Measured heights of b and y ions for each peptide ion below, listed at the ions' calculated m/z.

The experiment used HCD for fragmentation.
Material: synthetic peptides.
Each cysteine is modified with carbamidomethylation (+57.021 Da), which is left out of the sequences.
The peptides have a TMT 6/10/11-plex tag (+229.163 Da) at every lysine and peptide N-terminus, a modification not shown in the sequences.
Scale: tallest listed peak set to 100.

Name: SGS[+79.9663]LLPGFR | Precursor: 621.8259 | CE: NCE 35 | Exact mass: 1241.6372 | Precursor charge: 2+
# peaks
175.12 | 33 (y(1)+) / 317.20 | 10 (b(1)+) / 322.19 | 4 (y(2)+)
374.22 | 8 (b(2)+) / 379.21 | 4 (y(3)+) / 476.26 | 100 (y(4)+)
541.22 | 3 (b(3)+) / 589.35 | 13 (y(5)+) / 654.31 | 2 (b(4)+)
702.43 | 18 (y(6)+) / 767.39 | 19 (b(5)+)
END

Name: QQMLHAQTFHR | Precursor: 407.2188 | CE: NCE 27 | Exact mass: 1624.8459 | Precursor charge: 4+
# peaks
120.08 | 41 (Imm-F) / 156.59 | 10 (y(2)++) / 175.12 | 35 (y(1)+)
230.13 | 6 (y(3)++) / 280.65 | 4 (y(4)++) / 299.49 | 19 (y(7)+++)
312.18 | 68 (y(2)+) / 337.18 | 4 (y(8)+++) / 344.68 | 1 (y(5)++)
358.23 | 65 (b(1)+) / 380.20 | 14 (y(6)++) / 380.86 | 3 (y(9)+++)
434.24 | 19 (b(5)++) / 448.73 | 100 (y(7)++) / 459.25 | 26 (y(3)+)
469.76 | 19 (b(6)++) / 486.29 | 69 (b(2)+) / 505.27 | 31 (y(8)++)
533.79 | 31 (b(7)++) / 560.29 | 19 (y(4)+) / 570.79 | 15 (y(9)++)
584.31 | 18 (b(8)++) / 688.35 | 14 (y(5)+) / 730.41 | 13 (b(4)+)
759.39 | 22 (y(6)+) / 896.45 | 1 (y(7)+)
END

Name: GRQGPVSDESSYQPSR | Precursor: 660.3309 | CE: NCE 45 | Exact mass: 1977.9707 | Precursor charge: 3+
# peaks
175.12 | 74 (y(1)+) / 222.15 | 25 (b(2)++) / 262.15 | 7 (y(2)+)
287.19 | 7 (b(1)+) / 314.69 | 10 (b(4)++) / 359.20 | 65 (y(3)+)
363.22 | 13 (b(5)++) / 412.75 | 12 (b(6)++) / 443.29 | 28 (b(2)+)
456.27 | 7 (b(7)++) / 487.26 | 13 (y(4)+) / 513.78 | 100 (b(8)++)
571.35 | 3 (b(3)+) / 578.30 | 31 (b(9)++) / 621.82 | 28 (b(10)++)
628.37 | 4 (b(4)+) / 650.33 | 25 (y(5)+) / 665.33 | 22 (b(11)++)
725.43 | 4 (b(5)+) / 737.36 | 22 (y(6)+) / 746.87 | 3 (b(12)++)
810.89 | 3 (b(13)++) / 824.39 | 40 (y(7)+) / 902.94 | 4 (b(15)++)
953.43 | 38 (y(8)+) / 1026.55 | 13 (b(8)+) / 1068.46 | 16 (y(9)+)
1155.49 | 32 (y(10)+) / 1242.63 | 1 (b(10)+) / 1254.56 | 7 (y(11)+)
1329.66 | 4 (b(11)+) / 1351.61 | 6 (y(12)+) / 1408.63 | 6 (y(13)+)
END

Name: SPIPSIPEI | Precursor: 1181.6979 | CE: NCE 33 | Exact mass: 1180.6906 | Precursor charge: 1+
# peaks
261.14 | 1 (y(2)+) / 317.20 | 31 (b(1)+) / 358.20 | 40 (y(3)+)
414.26 | 5 (b(2)+) / 471.28 | 3 (y(4)+) / 527.34 | 100 (b(3)+)
624.39 | 3 (b(4)+) / 655.37 | 12 (y(6)+) / 711.42 | 68 (b(5)+)
824.51 | 62 (b(6)+) / 865.50 | 3 (y(8)+) / 1050.60 | 4 (b(8)+)
END

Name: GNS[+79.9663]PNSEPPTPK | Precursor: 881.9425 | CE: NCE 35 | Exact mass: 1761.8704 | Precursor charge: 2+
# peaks
287.19 | 8 (b(1)+) / 376.28 | 7 (y(1)+) / 401.23 | 13 (b(2)+)
473.33 | 80 (y(2)+) / 568.23 | 3 (b(3)+) / 574.38 | 10 (y(3)+)
671.43 | 15 (y(4)+) / 768.48 | 100 (y(5)+) / 779.33 | 3 (b(5)+)
984.56 | 2 (y(7)+) / 995.40 | 8 (b(7)+) / 1195.65 | 17 (y(9)+)
END

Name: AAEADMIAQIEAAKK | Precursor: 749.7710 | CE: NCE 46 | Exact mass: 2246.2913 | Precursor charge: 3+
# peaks
301.21 | 33 (b(1)+) / 367.27 | 2 (y(2)++) / 372.24 | 21 (b(2)+)
376.28 | 25 (y(1)+) / 402.79 | 2 (y(3)++) / 438.31 | 5 (y(4)++)
501.29 | 25 (b(3)+) / 502.83 | 2 (y(5)++) / 559.37 | 1 (y(6)++)
572.32 | 11 (b(4)+) / 658.92 | 1 (y(8)++) / 687.35 | 100 (b(5)+)
733.53 | 6 (y(2)+) / 804.57 | 5 (y(3)+) / 818.39 | 38 (b(6)+)
875.61 | 6 (y(4)+) / 931.48 | 10 (b(7)+) / 1002.51 | 6 (b(8)+)
1004.65 | 4 (y(5)+) / 1117.73 | 2 (y(6)+) / 1130.57 | 3 (b(9)+)
END

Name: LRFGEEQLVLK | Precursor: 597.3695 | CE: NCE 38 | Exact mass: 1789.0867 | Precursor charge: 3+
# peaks
245.18 | 1 (y(2)++) / 250.18 | 4 (b(2)++) / 343.25 | 3 (b(1)+)
352.23 | 2 (b(4)++) / 376.28 | 56 (y(1)+) / 416.75 | 13 (b(5)++)
481.27 | 37 (b(6)++) / 489.36 | 100 (y(2)+) / 499.36 | 2 (b(2)+)
545.30 | 76 (b(7)++) / 588.43 | 55 (y(3)+) / 601.84 | 61 (b(8)++)
651.37 | 33 (b(9)++) / 701.51 | 23 (y(4)+) / 707.92 | 9 (b(10)++)
724.43 | 1 (y(10)++) / 829.57 | 7 (y(5)+) / 832.49 | 5 (b(5)+)
958.61 | 2 (y(6)+) / 961.53 | 6 (b(6)+) / 1089.59 | 10 (b(7)+)
1202.67 | 7 (b(8)+) / 1301.74 | 4 (b(9)+) / 1414.83 | 1 (b(10)+)
END

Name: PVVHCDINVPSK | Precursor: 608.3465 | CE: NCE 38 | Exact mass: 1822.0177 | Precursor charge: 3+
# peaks
280.68 | 8 (y(3)++) / 331.71 | 12 (b(4)++) / 376.28 | 18 (y(1)+)
411.73 | 12 (b(5)++) / 426.29 | 13 (b(2)+) / 463.31 | 18 (y(2)+)
469.24 | 100 (b(6)++) / 525.36 | 34 (b(3)+) / 525.78 | 15 (b(7)++)
560.36 | 90 (y(3)+) / 582.81 | 29 (b(8)++) / 632.34 | 3 (b(9)++)
659.43 | 8 (y(4)+) / 662.42 | 16 (b(4)+) / 773.47 | 6 (y(5)+)
822.45 | 1 (b(5)+) / 886.56 | 1 (y(6)+) / 937.48 | 5 (b(6)+)
1050.56 | 1 (b(7)+) / 1164.60 | 2 (b(8)+)
END

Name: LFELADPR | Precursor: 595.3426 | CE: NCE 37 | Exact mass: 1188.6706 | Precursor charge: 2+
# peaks
175.12 | 16 (y(1)+) / 272.17 | 100 (y(2)+) / 343.25 | 11 (b(1)+)
490.32 | 5 (b(2)+) / 619.37 | 13 (b(3)+) / 732.45 | 6 (b(4)+)
803.49 | 5 (b(5)+) / 918.51 | 29 (b(6)+)
END

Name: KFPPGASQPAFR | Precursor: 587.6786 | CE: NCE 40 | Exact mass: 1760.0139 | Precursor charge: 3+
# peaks
175.12 | 69 (y(1)+) / 245.64 | 1 (y(4)++) / 294.22 | 95 (b(1)++)
322.19 | 6 (y(2)+) / 367.75 | 72 (b(2)++) / 393.22 | 4 (y(3)+)
416.28 | 18 (b(3)++) / 465.74 | 14 (y(9)++) / 490.28 | 39 (y(4)+)
493.32 | 31 (b(5)++) / 514.27 | 16 (y(10)++) / 528.83 | 31 (b(6)++)
572.35 | 28 (b(7)++) / 587.43 | 42 (b(1)+) / 618.34 | 6 (y(5)+)
636.38 | 41 (b(8)++) / 705.37 | 17 (y(6)+) / 720.42 | 3 (b(10)++)
734.50 | 20 (b(2)+) / 776.40 | 12 (y(7)+) / 833.43 | 40 (y(8)+)
930.48 | 100 (y(9)+) / 985.62 | 2 (b(5)+) / 1027.53 | 89 (y(10)+)
1056.66 | 4 (b(6)+) / 1143.69 | 5 (b(7)+) / 1174.60 | 29 (y(11)+)
1271.75 | 3 (b(8)+)
END

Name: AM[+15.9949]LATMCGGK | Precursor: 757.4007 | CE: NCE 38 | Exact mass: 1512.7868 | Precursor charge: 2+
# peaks
301.21 | 100 (b(1)+) / 376.28 | 34 (y(1)+) / 433.30 | 25 (y(2)+)
448.24 | 35 (b(2)+) / 490.32 | 67 (y(3)+) / 561.33 | 17 (b(3)+)
632.36 | 18 (b(4)+) / 650.35 | 78 (y(4)+) / 733.41 | 14 (b(5)+)
781.39 | 66 (y(5)+) / 864.45 | 8 (b(6)+) / 882.44 | 68 (y(6)+)
953.47 | 56 (y(7)+) / 1024.48 | 3 (b(7)+) / 1066.56 | 32 (y(8)+)
1213.59 | 4 (y(9)+)
END

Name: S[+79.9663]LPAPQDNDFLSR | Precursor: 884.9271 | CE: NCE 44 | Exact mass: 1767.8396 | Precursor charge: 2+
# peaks
175.12 | 73 (y(1)+) / 262.15 | 23 (y(2)+) / 375.24 | 11 (y(3)+)
397.17 | 38 (b(1)+) / 522.30 | 100 (y(4)+) / 637.33 | 8 (y(5)+)
678.34 | 9 (b(4)+) / 751.37 | 31 (y(6)+) / 866.40 | 7 (y(7)+)
994.46 | 4 (y(8)+) / 1091.51 | 9 (y(9)+) / 1162.55 | 3 (y(10)+)
1259.60 | 13 (y(11)+)
END